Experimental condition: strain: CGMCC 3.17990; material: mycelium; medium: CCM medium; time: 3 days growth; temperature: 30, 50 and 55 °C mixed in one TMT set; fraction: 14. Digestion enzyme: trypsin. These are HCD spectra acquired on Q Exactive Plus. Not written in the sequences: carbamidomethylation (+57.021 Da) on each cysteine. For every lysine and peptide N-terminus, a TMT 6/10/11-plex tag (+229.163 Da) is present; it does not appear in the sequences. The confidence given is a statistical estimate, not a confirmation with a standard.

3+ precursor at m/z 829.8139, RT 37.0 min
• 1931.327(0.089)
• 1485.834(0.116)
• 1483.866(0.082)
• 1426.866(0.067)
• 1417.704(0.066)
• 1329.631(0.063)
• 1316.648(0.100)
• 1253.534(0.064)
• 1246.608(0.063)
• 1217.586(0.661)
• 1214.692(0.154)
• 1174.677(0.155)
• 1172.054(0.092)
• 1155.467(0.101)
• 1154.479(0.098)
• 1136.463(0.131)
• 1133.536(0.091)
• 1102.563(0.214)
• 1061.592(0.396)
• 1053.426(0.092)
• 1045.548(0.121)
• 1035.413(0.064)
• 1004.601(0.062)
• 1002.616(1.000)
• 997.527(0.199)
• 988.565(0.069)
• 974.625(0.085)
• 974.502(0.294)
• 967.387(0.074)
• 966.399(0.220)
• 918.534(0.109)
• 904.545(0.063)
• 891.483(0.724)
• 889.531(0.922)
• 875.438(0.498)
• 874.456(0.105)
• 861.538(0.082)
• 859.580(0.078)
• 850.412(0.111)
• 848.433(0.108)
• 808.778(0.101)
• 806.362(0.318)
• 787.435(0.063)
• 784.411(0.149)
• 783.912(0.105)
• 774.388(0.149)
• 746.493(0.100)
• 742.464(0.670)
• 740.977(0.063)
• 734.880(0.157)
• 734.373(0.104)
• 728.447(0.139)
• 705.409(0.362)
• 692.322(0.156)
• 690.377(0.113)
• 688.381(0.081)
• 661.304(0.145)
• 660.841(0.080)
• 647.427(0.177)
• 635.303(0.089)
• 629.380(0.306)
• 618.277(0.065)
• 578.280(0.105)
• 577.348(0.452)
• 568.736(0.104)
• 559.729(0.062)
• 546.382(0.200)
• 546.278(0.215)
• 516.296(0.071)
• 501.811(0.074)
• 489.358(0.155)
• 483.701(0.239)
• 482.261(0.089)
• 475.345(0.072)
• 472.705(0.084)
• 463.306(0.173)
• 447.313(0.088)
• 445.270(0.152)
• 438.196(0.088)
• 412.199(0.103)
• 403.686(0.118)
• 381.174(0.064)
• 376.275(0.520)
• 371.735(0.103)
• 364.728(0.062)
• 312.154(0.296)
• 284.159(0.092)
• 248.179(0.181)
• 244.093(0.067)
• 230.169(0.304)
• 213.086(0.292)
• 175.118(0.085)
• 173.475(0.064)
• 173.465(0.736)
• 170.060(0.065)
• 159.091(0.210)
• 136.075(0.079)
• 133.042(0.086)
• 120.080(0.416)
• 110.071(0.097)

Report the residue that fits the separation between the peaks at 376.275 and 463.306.
The residue matching the gap of 87.031 is serine (S), residue mass 87.032.

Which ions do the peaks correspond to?
imm F at 120.080, imm W at 159.091, cleaved tag at 230.169, int(PDV) at 312.154, y1 at 376.275, y2 at 463.306, int(PDVIG) at 482.261, b4 at 516.296, y3 at 577.348, b5 at 629.380, y4-NH3 at 688.381, y4 at 705.409, b6 at 742.464, a7 at 861.538, y5-NH3 at 874.456, b7 at 889.531, y5 at 891.483, a8 at 974.625, b8 at 1002.616, y7 at 1061.592, y8 at 1174.677, b10 at 1214.692, b13 at 1483.866, y11 at 1485.834

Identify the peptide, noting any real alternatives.
TGAGILFLPDVIGIWQNSK (0.99)

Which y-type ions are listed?
y1, y2, y3, y4, y5, y7, y8 and y11.

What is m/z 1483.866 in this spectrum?
m/z 1483.866 is identified as b13, representing the first 13 residues (TGAGILFLPDVIG), charge 1+.

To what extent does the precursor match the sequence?
Theoretical m/z 829.8174; mass error -4.2 ppm.